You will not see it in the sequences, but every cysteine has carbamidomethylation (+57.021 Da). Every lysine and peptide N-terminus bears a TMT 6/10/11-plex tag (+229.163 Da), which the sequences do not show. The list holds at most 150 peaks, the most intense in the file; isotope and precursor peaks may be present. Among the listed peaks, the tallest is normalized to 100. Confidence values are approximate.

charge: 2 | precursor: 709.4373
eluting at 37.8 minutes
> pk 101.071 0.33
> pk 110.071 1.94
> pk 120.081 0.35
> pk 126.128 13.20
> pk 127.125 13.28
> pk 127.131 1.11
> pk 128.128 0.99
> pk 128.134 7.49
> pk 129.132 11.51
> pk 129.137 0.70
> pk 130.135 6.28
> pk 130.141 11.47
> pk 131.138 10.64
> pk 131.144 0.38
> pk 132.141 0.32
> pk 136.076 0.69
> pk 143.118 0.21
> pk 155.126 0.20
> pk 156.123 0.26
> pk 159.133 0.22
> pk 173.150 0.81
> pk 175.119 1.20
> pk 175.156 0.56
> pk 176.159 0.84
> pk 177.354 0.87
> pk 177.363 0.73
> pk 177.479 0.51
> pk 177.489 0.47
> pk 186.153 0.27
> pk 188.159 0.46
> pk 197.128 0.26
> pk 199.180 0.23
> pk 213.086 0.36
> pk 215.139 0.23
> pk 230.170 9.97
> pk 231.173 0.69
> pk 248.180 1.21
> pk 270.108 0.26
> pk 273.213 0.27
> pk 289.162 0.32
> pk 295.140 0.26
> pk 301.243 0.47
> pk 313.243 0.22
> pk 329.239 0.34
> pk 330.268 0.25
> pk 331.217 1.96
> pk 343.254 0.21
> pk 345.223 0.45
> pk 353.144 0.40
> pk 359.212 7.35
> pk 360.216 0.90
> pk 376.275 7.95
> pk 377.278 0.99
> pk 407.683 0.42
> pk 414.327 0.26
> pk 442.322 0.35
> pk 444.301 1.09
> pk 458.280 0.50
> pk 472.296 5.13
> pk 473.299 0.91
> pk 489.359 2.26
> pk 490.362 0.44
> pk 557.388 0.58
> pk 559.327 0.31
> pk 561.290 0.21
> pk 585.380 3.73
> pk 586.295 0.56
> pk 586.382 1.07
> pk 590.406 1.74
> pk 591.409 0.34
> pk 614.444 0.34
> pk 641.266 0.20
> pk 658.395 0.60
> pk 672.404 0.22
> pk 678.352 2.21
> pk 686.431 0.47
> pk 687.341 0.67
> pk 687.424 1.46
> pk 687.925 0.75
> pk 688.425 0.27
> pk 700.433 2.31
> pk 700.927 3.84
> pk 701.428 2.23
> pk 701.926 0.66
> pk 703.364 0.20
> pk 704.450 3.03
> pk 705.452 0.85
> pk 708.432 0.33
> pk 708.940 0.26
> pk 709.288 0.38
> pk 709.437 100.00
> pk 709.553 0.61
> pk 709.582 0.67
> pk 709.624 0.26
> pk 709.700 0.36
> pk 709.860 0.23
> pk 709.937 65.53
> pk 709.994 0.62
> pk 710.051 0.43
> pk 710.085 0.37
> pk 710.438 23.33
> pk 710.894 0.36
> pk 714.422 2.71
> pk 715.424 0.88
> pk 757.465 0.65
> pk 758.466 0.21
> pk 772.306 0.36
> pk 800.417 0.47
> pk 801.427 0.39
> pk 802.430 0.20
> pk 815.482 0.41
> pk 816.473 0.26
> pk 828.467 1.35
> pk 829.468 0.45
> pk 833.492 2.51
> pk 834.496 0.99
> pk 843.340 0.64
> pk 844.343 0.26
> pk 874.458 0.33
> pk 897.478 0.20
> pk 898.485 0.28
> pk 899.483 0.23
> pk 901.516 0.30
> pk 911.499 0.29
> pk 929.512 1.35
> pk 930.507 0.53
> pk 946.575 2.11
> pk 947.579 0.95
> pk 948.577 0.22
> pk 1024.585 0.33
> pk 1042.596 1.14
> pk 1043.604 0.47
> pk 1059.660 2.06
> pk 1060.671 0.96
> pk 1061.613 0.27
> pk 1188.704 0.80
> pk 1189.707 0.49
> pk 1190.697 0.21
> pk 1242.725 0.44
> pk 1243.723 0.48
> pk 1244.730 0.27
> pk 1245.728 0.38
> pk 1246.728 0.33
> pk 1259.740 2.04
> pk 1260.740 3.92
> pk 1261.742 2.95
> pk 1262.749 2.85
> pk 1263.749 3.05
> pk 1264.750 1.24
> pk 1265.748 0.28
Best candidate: ELLENTLK 0.99
Modified residues: only the fixed ones; Theoretical neutral mass: 1416.8594 Da; Error: +0.5 ppm; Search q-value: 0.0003; Order not fixed by the main ion series: none
Identified fragments: 709.44 prec++ | 127.13 tag reporter | 126.13 tag reporter | 129.13 tag reporter | 130.14 tag reporter | 131.14 tag reporter | 230.17 whole tag | 376.28 y1 | 128.13 tag reporter | 359.21 b1 | 130.14 tag reporter | 472.30 b2 | 700.93 prec-NH3++ | 585.38 b3 | 704.45 y4 | 714.42 b4 | 833.49 y5 | 700.43 prec-H2O++ | 489.36 y2 | 701.43 prec-NH3++ iso1 | 946.58 y6 | 1059.66 y7 | 331.22 a1 | 590.41 y3 | 687.42 y4-NH3 | 929.51 b6 | 828.47 b5 | 1042.60 b7 | 127.13 tag reporter | 444.30 a2 | 586.38 b3 iso1 | 377.28 y1 iso1 | 834.50 y5 iso1 | 128.13 tag reporter | 1060.67 y7 iso1 | 947.58 y6 iso1 | 473.30 b2 iso1 | 360.22 b1 iso1 | 715.42 b4 iso1 | 705.45 y4 iso1 | 129.14 tag reporter | 231.17 whole tag iso1 | 701.93 prec-NH3++ iso2 | 557.39 a3 | 1043.60 b7 iso1 | 686.43 a4 | 829.47 b5 iso1 | 490.36 y2 iso1 | 815.48 y5-H2O | 131.14 tag reporter | 591.41 y3 iso1 | 1024.59 b7-H2O | 132.14 tag reporter iso1 | 901.52 a6 | 911.50 b6-H2O | 688.43 y4-NH3 iso1 | 197.13 TL-H2O internal | 816.47 y5-NH3 | 215.14 TL internal | 948.58 y6 iso2

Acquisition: The sample was obtained from Oceanidesulfovibrio marinus. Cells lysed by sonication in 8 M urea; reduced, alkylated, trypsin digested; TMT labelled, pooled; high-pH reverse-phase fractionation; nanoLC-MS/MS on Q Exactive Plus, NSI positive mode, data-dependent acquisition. Digestion enzyme: trypsin. Fragment spectra were generated by HCD and measured on Q Exactive Plus.